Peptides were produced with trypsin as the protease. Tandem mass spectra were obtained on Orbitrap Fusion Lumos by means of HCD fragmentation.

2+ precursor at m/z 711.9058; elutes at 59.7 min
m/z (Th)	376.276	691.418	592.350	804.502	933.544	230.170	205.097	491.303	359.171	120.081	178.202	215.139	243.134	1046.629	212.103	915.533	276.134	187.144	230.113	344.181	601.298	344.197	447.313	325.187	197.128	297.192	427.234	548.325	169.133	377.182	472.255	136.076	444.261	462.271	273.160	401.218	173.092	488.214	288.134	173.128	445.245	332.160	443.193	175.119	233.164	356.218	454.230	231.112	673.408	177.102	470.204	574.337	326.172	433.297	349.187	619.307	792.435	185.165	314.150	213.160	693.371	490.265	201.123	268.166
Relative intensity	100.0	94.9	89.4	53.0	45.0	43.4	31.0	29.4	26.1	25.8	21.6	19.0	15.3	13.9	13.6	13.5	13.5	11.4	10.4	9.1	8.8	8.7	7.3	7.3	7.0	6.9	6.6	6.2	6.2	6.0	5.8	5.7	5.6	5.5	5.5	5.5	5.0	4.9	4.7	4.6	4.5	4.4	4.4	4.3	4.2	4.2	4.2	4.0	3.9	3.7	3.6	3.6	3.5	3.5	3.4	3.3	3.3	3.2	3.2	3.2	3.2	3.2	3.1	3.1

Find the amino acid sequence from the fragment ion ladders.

Since the precursor at m/z 711.9058 has charge 2+, its neutral mass is 1421.797 Da.

Beginning at water plus a proton (19.018), read the y ions from the C-terminus:
y1 376.276: +357.258 = K(+229.16)
y2 491.303: +115.027 = D
y3 592.350: +101.047 = T
y4 691.418: +99.068 = V
y5 804.502: +113.084 = L/I
y6 933.544: +129.042 = E
y7 1046.629: +113.085 = L/I
What remains between the final y ion and the whole peptide (MH+)? 376.18 = a stretch of undetermined residues

Series: b; read from: N-terminus; start: a proton (1.007):
b2 205.097: +204.090 = tentatively F + G, order unknown
b3 276.134: +71.037 = A
b4 377.182: +101.048 = T
b5 490.265: +113.083 = L/I
b6 619.307: +129.042 = E

These singly charged ions give only part of the sequence: (204.090 Da)ATLELVTDK(+229.16). L = Leu or Ile.

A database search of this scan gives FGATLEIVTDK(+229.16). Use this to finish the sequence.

204.090 = FG (calculated 204.090)
Peptide mass: 1421.797 Da (calculated).

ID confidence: very strong
Annotated peaks: y1 = 376.276; y2 = 491.303; y3 = 592.350; y4 = 691.418; y5 = 804.502; y6 = 933.544; y7 = 1046.629; y8 2+ = 574.337; b2 = 205.097; b3 = 276.134; b4 = 377.182; b5 = 490.265; b6 = 619.307; y4-H2O = 673.408; y6-H2O = 915.533; b4-H2O = 359.171; b5-H2O = 472.255; b6-H2O = 601.298; a2 = 177.102; a4 = 349.187; a5 = 462.271; AT internal = 173.092; VT-CO internal = 173.128; IV-CO internal = 185.165; TL-CO internal = 187.144; TL-H2O internal = 197.128; VT internal = 201.123; GAT-H2O internal = 212.103; IV internal = 213.160; TL internal = 215.139; GAT internal = 230.113; LE internal = 243.134; TLE-H2O internal = 326.172; TLE internal = 344.181; LEI internal = 356.218; Imm-F = 120.081; cleaved tag = 230.170